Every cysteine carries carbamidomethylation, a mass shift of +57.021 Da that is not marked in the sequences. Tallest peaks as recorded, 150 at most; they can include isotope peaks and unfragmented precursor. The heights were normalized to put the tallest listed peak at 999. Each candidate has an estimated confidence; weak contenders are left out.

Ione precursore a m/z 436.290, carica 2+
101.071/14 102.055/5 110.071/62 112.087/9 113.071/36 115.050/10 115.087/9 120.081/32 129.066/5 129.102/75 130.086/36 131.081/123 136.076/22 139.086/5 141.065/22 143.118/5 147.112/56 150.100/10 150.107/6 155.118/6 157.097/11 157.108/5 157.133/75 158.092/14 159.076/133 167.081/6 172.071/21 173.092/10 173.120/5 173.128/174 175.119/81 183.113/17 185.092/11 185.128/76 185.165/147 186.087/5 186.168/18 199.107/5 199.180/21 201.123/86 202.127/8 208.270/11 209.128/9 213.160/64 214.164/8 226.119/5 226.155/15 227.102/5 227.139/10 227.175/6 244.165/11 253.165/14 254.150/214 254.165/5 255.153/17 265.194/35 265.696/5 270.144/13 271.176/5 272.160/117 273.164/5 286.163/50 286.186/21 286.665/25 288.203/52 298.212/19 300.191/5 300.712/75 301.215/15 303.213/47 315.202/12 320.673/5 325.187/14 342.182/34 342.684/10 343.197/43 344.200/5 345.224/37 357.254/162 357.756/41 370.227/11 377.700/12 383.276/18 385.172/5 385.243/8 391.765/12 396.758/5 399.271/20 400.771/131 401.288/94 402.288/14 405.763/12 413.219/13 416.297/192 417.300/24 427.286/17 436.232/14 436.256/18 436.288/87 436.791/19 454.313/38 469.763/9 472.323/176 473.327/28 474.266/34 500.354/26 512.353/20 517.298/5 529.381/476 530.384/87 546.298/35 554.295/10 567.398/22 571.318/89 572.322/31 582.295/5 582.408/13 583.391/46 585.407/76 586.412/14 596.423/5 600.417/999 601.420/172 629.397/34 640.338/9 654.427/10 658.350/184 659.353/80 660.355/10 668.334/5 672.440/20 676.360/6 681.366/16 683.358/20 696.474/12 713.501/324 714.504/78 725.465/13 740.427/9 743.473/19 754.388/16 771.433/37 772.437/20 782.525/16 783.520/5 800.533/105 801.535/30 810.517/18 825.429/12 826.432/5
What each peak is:
y5	600.417
y4	529.381
y6	713.501
b3-H2O	254.150
y3	416.297
internal SL-CO	173.128
y5 iso1	601.420
y6++	357.254
b2	159.076
y7++	400.771
a2	131.081
b3	272.160
y7	800.533
precursor++	436.288
y4 iso1	530.384
internal SL	201.123
y6 iso1	714.504
internal LA	185.128
y1-H2O	129.102
internal LA-CO	157.133
y5++	300.712
y1	147.112
y2	303.213
y5-NH3	583.391
b4	343.197
y6++ iso1	357.756
internal ALIR	454.313
y1-NH3	130.086
y4++	265.194
y7 iso1	801.535
y3 iso1	417.300
b2-H2O	141.065
y2-NH3	286.186
internal LI-CO	199.180
y3-NH3	399.271
y4-NH3	512.353
precursor++ iso1	436.791
internal LAL	298.212
internal LIR	383.276
b3-H2O iso1	255.153
internal SL-H2O	183.113
precursor-H2O++	427.286
y7-H2O	782.525
y5++ iso1	301.215
b4-H2O	325.187
b7	725.465
y7-H2O++	391.765
y6-NH3	696.474
a4	315.202
a3	244.165
immonium R-NH3	112.087
internal SLAL	385.243
internal SL iso1	202.127
internal LI	227.175
b3 iso1	273.164
b4 iso1	344.200
y4++ iso1	265.696
Candidate peptides:
1) ASLALIRK - 0.99
PTMs: none
Elemental formula: C39H74N12O10
Matched intensity: 68%
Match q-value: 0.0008
Measured neutral mass: 870.565 Da
Order taken from the database: none

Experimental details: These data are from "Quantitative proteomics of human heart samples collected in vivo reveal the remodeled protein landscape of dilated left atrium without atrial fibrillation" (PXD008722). This one is from Homo sapiens. The sample: material: right atrium biopsy; clinical group: mitral valve regurgitation; fraction: 2. Digestion was done with trypsin. How were the spectra acquired? On Q Exactive, using HCD.